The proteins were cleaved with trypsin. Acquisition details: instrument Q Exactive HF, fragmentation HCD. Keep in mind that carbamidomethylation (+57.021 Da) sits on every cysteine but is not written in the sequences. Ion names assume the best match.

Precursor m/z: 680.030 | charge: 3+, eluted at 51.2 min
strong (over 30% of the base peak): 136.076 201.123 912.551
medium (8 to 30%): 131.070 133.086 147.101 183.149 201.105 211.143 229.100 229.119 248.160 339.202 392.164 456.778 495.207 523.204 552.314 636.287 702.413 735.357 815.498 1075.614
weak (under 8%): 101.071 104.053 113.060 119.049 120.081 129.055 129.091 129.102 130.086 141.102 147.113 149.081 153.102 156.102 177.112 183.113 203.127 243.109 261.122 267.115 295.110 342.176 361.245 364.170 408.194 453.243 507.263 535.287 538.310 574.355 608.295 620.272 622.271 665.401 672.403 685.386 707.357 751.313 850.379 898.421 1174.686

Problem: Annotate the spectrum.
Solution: 136.08 (immonium Y); 201.12 (a2); 912.55 (y8); 392.16 (PMY internal); 523.20 (PMYM internal); 456.78 (y8^2+); 636.29 (PMYMI internal); 229.10 (PM internal); 702.41 (y6); 735.36 (PMYMIV internal); 201.11 (PM-CO internal); 815.50 (y7); 183.15 (IP-CO internal); 552.31 (PLQNV internal); 1075.61 (y9); 248.16 (y2); 211.14 (IP internal); 229.12 (b2); 339.20 (PLQ internal); 538.31 (y9^2+); 147.11 (y1); 295.11 (MY internal); 1174.69 (y10); 453.24 (PLQN internal); 574.36 (y5); 665.40 (PLQNVI internal); 267.12 (MY-CO internal); 129.10 (y1-H2O); 751.31 (b6); 342.18 (QNV internal); 130.09 (y1-NH3); 408.19 (YMI internal); 361.25 (y3); 507.26 (YMIV internal); 685.39 (y6-NH3); 243.11 (QN internal); 101.07 (immonium Q); 261.12 (YP internal); 104.05 (immonium M); 620.27 (b5)

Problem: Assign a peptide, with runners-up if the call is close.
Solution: DIPMYMIVYPLQNVITK
Confidence: high, 99%
Next best: nothing close

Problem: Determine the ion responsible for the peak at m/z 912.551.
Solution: m/z 912.551, ion y8, the last 8 residues (PLQNVITK), charge 1+.